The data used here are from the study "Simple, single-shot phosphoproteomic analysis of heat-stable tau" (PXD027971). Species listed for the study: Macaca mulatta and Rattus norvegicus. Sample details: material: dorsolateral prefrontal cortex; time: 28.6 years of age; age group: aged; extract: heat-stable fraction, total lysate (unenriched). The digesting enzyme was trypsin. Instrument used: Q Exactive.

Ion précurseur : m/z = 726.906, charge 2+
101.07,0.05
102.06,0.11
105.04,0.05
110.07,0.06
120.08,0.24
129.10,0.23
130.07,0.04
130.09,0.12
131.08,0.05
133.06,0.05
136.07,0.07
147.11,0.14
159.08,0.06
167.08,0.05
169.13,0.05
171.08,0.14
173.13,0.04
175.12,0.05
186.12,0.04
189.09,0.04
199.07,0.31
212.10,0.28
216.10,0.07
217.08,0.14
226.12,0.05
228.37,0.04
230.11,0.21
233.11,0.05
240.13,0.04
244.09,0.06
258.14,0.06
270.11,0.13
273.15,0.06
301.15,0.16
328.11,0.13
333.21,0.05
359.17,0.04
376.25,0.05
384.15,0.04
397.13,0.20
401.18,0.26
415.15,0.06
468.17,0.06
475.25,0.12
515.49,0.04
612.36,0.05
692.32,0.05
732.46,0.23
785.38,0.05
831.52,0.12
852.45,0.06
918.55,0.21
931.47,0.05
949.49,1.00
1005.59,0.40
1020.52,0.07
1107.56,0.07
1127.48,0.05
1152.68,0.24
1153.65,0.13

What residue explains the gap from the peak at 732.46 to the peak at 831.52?
The gap is 99.06, which matches valine (V), residue mass 99.07.

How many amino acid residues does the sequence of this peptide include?
15 amino acid residues.

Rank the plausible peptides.
ASAAFSSVGSVITKK
How sure: 0.99

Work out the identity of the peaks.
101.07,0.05 none
102.06,0.11 none
105.04,0.05 none
110.07,0.06 none
120.08,0.24 immonium F
129.10,0.23 y1-18
130.07,0.04 none
130.09,0.12 y1-17
131.08,0.05 a2
133.06,0.05 none
136.07,0.07 none
147.11,0.14 y1
159.08,0.06 b2
167.08,0.05 none
169.13,0.05 none
171.08,0.14 none
173.13,0.04 none
175.12,0.05 none
186.12,0.04 none
189.09,0.04 none
199.07,0.31 none
212.10,0.28 b3-18
216.10,0.07 none
217.08,0.14 none
226.12,0.05 none
228.37,0.04 none
230.11,0.21 b3
233.11,0.05 none
240.13,0.04 none
244.09,0.06 none
258.14,0.06 none
270.11,0.13 none
273.15,0.06 a4
301.15,0.16 b4
328.11,0.13 none
333.21,0.05 none
359.17,0.04 none
376.25,0.05 y3
384.15,0.04 none
397.13,0.20 none
401.18,0.26 none
415.15,0.06 none
468.17,0.06 none
475.25,0.12 none
515.49,0.04 none
612.36,0.05 y12^2
692.32,0.05 none
732.46,0.23 y7
785.38,0.05 none
831.52,0.12 y8
852.45,0.06 none
918.55,0.21 y9
931.47,0.05 none
949.49,1.00 none
1005.59,0.40 y10
1020.52,0.07 none
1107.56,0.07 none
1127.48,0.05 none
1152.68,0.24 none
1153.65,0.13 none

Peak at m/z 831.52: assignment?
It is y8 at m/z 831.52: the last 8 residues (VGSVITKK), charge 1+.

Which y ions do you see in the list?
y1, y3, y7, y8, y9, y10 and y12.